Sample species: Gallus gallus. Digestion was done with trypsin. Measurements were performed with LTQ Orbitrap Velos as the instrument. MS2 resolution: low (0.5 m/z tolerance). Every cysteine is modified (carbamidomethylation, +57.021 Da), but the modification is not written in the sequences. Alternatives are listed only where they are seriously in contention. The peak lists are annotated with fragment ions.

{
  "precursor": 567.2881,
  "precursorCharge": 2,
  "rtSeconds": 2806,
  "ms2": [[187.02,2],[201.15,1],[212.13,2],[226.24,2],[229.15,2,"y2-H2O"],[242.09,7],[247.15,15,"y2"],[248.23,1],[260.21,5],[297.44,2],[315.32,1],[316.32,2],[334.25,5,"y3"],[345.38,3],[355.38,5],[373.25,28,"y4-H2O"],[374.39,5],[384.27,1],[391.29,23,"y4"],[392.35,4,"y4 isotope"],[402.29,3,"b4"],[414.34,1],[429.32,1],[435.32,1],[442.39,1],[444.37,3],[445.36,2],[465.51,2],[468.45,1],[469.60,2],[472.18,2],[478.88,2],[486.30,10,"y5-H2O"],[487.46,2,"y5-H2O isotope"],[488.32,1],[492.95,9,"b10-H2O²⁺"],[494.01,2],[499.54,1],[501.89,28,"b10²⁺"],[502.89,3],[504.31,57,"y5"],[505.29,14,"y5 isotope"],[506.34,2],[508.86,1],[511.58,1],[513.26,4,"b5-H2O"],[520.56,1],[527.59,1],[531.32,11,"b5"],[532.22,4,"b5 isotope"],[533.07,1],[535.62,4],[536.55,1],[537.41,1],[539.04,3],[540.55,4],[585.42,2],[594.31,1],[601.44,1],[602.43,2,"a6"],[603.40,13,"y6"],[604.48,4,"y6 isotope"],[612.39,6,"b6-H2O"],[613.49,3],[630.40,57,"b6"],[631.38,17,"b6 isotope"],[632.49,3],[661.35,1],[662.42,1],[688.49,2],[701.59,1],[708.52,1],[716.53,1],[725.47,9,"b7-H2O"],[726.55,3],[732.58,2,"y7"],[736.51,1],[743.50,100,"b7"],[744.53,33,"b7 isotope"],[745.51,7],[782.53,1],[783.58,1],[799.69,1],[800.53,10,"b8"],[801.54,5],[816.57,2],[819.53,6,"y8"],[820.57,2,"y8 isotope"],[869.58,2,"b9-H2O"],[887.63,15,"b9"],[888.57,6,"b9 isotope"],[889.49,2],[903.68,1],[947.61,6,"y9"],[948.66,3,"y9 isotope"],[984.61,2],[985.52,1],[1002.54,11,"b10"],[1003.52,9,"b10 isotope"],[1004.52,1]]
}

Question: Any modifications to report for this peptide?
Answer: No, none.

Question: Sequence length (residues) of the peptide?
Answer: 11 residues.

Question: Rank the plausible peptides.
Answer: ADKSEVLGSDL
How sure: 0.99
Next best: none in contention

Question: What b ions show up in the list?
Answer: b4, b5, b6, b7, b8, b9 and b10.

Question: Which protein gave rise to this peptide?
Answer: Solute carrier family 2, facilitated glucose transporter member 5 (SLC2A5, F1NVV4), residues 509 to 519.

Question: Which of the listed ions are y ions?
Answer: y2, y3, y4, y5, y6, y7, y8 and y9.